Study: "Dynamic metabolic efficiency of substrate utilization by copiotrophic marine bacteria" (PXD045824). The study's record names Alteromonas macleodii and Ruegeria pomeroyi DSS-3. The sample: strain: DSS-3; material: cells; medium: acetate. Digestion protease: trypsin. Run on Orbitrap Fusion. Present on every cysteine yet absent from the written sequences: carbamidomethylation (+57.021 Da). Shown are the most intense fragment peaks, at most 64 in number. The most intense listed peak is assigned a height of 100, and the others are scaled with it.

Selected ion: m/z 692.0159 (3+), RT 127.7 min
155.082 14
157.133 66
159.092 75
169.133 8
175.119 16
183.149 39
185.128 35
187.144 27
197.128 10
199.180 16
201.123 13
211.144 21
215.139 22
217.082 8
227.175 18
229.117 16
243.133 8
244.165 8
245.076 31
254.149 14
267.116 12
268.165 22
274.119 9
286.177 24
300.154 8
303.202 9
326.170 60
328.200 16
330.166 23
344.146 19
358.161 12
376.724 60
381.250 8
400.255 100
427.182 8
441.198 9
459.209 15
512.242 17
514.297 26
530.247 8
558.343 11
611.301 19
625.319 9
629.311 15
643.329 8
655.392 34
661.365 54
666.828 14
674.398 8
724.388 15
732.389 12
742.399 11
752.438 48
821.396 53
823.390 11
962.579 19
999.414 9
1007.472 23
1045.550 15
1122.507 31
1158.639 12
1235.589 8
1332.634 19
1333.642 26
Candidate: AITIDEVPLDWCFNPGVK (0.99)
Calculated mass: 2073.0241 Da | Share of listed intensity explained: 69% | Bonds covered: 11 of 17 | Neutral mass: 2073.026 Da | Residues whose order the peaks leave open: A1-I2, I4-E6, F13-N14, G16-K18
Peak identities: 400.255 is y4 | 159.092 is imm W | 157.133 is a2 | 326.170 is int EVP | 661.365 is y6 | 821.396 is y7 | 183.149 is int PL-CO | 185.128 is b2 | 245.076 is int DE | 1122.507 is y9 | 187.144 is int IT-CO | 1333.642 is y11 M+1 | 286.177 is b3 | 330.166 is int TID | 1007.472 is y8 | 215.139 is int IT | 268.165 is b3-H2O | 211.144 is int PL | 344.146 is int DEV | 1332.634 is y11 | 229.117 is int ID | 459.209 is int TIDE | 724.388 is b7-H2O | 155.082 is int PG | 666.828 is y11^2 | 254.149 is int PGV | 201.123 is int ID-CO | 358.161 is int IDE | 742.399 is b7 | 197.128 is int VP | 303.202 is y3 | 625.319 is b6-H2O | 441.198 is int DEVP | 381.250 is b4-H2O | 217.082 is int DE-CO | 643.329 is b6 | 1235.589 is y10 | 169.133 is int VP-CO